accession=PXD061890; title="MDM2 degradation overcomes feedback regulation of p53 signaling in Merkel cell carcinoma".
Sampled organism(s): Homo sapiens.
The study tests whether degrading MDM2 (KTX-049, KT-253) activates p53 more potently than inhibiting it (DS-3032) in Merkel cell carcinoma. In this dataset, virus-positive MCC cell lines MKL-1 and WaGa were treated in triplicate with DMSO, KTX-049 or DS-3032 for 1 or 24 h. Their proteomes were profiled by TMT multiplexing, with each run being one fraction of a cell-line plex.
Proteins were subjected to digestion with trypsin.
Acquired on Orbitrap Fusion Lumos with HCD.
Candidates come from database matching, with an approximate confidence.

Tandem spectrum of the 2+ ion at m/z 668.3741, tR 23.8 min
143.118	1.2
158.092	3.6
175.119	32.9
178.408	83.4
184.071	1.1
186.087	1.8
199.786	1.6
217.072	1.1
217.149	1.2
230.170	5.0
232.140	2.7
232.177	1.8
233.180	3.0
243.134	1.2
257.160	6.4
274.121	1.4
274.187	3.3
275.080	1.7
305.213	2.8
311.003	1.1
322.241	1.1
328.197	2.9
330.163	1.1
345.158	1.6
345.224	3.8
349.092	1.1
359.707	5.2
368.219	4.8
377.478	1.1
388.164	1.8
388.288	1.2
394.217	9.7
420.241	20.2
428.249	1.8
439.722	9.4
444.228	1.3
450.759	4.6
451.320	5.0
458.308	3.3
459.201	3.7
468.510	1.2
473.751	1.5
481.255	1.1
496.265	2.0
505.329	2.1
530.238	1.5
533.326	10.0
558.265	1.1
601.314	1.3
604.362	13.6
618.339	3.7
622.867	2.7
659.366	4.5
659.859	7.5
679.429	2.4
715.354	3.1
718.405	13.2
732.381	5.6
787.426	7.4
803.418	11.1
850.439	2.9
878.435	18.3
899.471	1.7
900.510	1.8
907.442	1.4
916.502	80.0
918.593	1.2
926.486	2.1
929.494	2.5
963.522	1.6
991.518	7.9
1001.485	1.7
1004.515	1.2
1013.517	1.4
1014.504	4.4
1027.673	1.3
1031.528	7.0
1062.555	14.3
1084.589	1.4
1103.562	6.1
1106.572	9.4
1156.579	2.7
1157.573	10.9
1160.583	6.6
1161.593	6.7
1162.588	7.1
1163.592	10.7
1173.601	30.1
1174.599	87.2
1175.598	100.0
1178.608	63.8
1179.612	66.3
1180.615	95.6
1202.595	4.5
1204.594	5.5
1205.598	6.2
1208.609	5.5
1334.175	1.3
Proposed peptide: (tmtpro)-DIANC(cam)LAVR
Match probability: 99%
Alternatives: n/a
Chemical formula: C50[13C]7H99N15[15N]2O17S
Error: +2.6 ppm
Matched intensity: 28%
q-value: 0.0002
From protein: Sorting nexin-16 (SNX16, P57768)
Location: 200-208
Organism: Homo sapiens
Fragment annotation: 158.09 is y1-17; 175.12 is y1; 257.16 is y2-17; 274.19 is y2; 305.21 is whole tag; 328.20 is y3-17; 345.16 is int(C(cam)LA); 345.22 is y3; 388.16 is int(NC(cam)L); 420.24 is b1; 444.23 is int(C(cam)LAV); 458.31 is y4; 459.20 is int(IANC(cam)); 505.33 is a2; 533.33 is b2; 601.31 is y5-17; 604.36 is b3; 618.34 is y5; 659.37 is parent-18^2; 659.86 is parent-17^2; 715.35 is y6-17; 718.41 is b4; 732.38 is y6; 803.42 is y7; 850.44 is a5; 878.44 is b5; 899.47 is y8-17; 916.50 is y8; 963.52 is a6; 991.52 is b6; 1062.56 is b7